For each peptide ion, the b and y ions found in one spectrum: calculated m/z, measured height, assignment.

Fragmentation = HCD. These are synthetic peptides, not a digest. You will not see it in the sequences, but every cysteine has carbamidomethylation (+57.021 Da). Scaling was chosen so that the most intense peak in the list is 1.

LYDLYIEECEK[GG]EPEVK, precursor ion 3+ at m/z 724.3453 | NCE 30
- 147.11:0.140 = y1
- 246.18:0.200 = y2
- 277.15:0.390 = b2
- 375.22:0.020 = y3
- 392.18:1.000 = b3
- 472.28:0.740 = y4
- 505.27:0.160 = b4
- 566.77:0.060 = y8^2
- 601.32:0.180 = y5
- 631.29:0.050 = y9^2
- 668.33:0.080 = b5
- 695.81:0.090 = y10^2
- 752.35:0.230 = y11^2
- 833.89:0.230 = y12^2
- 843.46:0.180 = y6
- 890.43:0.080 = y13^2
- 947.94:0.120 = y14^2
- 972.50:0.150 = y7
- 1029.47:0.080 = y15^2
- 1132.53:0.210 = y8
- 1261.57:0.230 = y9
- 1390.62:0.320 = y10
- 1503.70:0.110 = y11

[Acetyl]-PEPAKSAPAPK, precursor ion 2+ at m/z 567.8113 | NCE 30
- 147.11:0.030 = y1
- 244.17:0.390 = y2
- 269.11:0.090 = b2
- 315.20:0.020 = y3
- 349.71:0.020 = y7^2
- 366.17:0.030 = b3
- 385.23:0.010 = y8^2
- 412.26:0.090 = y4
- 433.76:1.000 = y9^2
- 483.29:0.030 = y5
- 570.32:0.110 = y6
- 652.33:0.020 = b6
- 698.42:0.070 = y7
- 723.37:0.060 = b7
- 769.46:0.060 = y8
- 866.51:0.380 = y9
- 891.46:0.100 = b9
- 995.55:0.080 = y10

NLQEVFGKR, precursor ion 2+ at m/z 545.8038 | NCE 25
- 175.12:0.133 = y1
- 228.13:0.400 = b2
- 356.19:0.267 = b3
- 360.24:0.200 = y3
- 432.24:0.533 = y7^2
- 485.24:0.200 = b4
- 488.78:0.400 = y8^2
- 507.30:0.400 = y4
- 584.30:0.067 = b5
- 606.37:0.333 = y5
- 735.41:0.733 = y6
- 863.47:1.000 = y7

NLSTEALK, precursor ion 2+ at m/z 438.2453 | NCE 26
- 147.11:0.080 = y1
- 228.13:0.220 = b2
- 260.20:0.050 = y2
- 315.17:0.030 = b3
- 331.23:0.080 = y3
- 381.22:0.020 = y7^2
- 460.28:0.050 = y4
- 561.32:0.180 = y5
- 648.36:1.000 = y6
- 761.44:0.060 = y7

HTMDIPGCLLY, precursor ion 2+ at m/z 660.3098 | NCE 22
- 182.08:0.190 = y1
- 239.11:0.020 = b2
- 295.17:0.300 = y2
- 408.25:0.030 = y3
- 456.69:0.340 = b8^2
- 485.18:0.050 = b4
- 513.23:0.530 = b9^2
- 569.77:0.300 = b10^2
- 598.27:0.610 = b5
- 695.32:0.010 = b6
- 722.35:0.490 = y6
- 752.34:0.030 = b7
- 912.37:0.400 = b8
- 1025.45:1.000 = b9
- 1138.54:0.190 = b10